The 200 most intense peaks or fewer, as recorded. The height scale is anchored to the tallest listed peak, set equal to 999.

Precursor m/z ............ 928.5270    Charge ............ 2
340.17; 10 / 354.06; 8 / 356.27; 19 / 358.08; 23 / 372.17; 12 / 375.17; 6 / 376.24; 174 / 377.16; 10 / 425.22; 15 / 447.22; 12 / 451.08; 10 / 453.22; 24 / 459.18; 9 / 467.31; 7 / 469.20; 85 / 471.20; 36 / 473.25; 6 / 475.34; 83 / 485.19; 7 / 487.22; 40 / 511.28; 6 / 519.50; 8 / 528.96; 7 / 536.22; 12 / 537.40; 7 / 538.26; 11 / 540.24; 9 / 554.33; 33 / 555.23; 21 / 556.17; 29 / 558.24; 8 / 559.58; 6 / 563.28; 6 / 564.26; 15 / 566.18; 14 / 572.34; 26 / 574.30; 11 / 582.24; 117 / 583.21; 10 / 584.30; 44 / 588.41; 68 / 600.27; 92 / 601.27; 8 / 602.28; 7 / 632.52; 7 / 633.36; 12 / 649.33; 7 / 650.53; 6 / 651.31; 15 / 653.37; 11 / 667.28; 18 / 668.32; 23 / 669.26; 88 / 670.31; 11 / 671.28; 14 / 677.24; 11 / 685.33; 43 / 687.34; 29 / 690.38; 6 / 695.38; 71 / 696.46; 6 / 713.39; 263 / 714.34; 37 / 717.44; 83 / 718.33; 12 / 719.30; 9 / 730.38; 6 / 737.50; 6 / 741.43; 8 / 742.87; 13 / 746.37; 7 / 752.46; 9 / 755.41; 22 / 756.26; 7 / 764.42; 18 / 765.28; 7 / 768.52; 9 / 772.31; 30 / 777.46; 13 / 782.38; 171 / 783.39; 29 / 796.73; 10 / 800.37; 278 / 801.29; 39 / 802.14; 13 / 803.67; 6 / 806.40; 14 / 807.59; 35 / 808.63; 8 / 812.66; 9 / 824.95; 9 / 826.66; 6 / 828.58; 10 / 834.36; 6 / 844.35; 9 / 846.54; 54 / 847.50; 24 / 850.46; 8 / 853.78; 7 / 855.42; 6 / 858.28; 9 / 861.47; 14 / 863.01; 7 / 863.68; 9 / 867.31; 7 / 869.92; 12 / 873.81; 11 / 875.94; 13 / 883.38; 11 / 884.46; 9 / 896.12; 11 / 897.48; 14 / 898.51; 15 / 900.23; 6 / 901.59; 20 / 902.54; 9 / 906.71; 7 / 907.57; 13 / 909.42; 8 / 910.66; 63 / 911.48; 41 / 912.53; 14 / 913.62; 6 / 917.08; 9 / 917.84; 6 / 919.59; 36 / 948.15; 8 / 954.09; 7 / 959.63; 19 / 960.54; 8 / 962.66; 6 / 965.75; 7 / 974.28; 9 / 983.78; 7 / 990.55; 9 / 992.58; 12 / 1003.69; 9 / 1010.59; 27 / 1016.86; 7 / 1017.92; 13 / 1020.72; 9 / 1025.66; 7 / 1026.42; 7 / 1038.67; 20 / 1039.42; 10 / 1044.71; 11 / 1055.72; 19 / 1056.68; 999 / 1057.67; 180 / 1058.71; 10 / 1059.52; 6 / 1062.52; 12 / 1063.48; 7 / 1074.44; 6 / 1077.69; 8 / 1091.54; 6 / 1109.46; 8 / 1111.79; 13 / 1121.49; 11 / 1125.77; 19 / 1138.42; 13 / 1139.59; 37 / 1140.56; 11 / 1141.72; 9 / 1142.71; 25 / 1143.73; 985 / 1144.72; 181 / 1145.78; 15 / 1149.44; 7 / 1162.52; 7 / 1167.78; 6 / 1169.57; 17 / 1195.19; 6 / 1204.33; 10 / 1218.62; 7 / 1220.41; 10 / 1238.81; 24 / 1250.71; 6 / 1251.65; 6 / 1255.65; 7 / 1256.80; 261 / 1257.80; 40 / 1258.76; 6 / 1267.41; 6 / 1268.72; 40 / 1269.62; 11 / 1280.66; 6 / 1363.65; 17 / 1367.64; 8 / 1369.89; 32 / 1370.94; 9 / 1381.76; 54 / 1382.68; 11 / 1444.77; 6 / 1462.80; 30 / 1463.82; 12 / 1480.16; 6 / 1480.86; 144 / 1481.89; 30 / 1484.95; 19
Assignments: 376.24: y1, 377.16: y1 M+1, 469.20: b4-18, 475.34: y2, 487.22: b4, 582.24: b5-18, 583.21: b5-18 M+1, 588.41: y3, 600.27: b5, 601.27: b5 M+1, 695.38: b6-18, 696.46: b6-18 M+1, 713.39: b6, 714.34: b6 M+1, 717.44: y4, 718.33: y4 M+1, 782.38: b7-18, 783.39: b7-18 M+1, 800.37: b7, 801.29: b7 M+1, 807.59: y12(2+), 846.54: y5, 847.50: y5 M+1, 919.59: p-18(2+), 1010.59: b9, 1056.68: y7, 1057.67: y7 M+1, 1139.59: b10, 1140.56: b10 M+1, 1143.73: y8, 1144.72: y8 M+1, 1238.81: y9-18, 1256.80: y9, 1257.80: y9 M+1, 1268.72: b11, 1269.62: b11 M+1, 1369.89: y10, 1370.94: y10 M+1, 1381.76: b12, 1382.68: b12 M+1, 1462.80: b13-18, 1463.82: b13-18 M+1, 1480.86: b13, 1481.89: b13 M+1
Likeliest peptide: ELEDLLSPLEELVK[TMT6plex], probability 99%
Molecular formula: C81[13C]4H143N16[15N]O28 | Calculated monoisotopic mass: 1855.0393 Da | Bonds covered: 10 of 13 | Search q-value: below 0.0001 | From protein: Nuclear pore glycoprotein p62 (NUP62, P37198) | Measured neutral mass: 1855.039 Da | Residues the ladder does not order: E1-L2, E3-D4, P8-L9

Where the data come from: Origin (species): Homo sapiens. The peptides come from proteins digested with trypsin. Setup: Orbitrap Fusion Lumos, CID. Fragment masses are of low resolution, good to about 0.5 m/z.